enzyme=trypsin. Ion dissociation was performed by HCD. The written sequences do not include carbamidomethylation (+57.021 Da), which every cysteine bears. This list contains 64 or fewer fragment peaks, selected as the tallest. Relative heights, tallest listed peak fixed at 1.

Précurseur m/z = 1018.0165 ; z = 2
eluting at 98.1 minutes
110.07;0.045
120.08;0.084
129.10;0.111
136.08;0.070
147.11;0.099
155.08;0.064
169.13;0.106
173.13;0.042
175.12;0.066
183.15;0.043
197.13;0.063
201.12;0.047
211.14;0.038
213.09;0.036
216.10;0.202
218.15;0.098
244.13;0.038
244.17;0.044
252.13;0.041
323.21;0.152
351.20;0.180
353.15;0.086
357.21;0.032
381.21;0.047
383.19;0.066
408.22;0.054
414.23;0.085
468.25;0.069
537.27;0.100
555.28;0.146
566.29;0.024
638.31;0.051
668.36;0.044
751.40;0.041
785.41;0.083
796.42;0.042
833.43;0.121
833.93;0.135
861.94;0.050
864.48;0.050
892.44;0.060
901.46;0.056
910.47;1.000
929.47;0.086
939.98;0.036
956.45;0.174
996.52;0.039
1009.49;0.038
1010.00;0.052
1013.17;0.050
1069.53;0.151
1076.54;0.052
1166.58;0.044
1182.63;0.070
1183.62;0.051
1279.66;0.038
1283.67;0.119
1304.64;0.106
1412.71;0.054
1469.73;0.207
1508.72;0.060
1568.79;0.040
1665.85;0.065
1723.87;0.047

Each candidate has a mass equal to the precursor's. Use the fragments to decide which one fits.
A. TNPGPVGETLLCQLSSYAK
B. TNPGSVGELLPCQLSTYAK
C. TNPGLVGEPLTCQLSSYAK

Answer: A

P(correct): 0.99
Peak annotations: 147.11 [y1], 218.15 [y2], 381.21 [y3], 468.25 [y4], 555.28 [y5], 668.36 [y6], 796.42 [y7], 956.45 [y8], 1069.53 [y9], 1182.63 [y10], 1283.67 [y11], 1412.71 [y12], 1469.73 [y13], 1568.79 [y14], 1665.85 [y15], 833.43 [y15++], 861.94 [y16++], 910.47 [y17++], 216.10 [b2], 566.29 [b6], 129.10 [y1-H2O], 201.12 [y2-NH3], 537.27 [y5-H2O], 901.46 [y17-H2O++], 353.15 [b4-NH3], 1009.49 [precursor-NH3++], 155.08 [PG internal], 169.13 [PV-CO internal], 197.13 [PV internal], 252.13 [PGP internal], 351.20 [PGPV internal], 383.19 [PVGE internal], 408.22 [PGPVG internal], 136.08 [imm(Y)], 833.93 [y15++ isotope], 1010.00 [precursor-NH3++ isotope]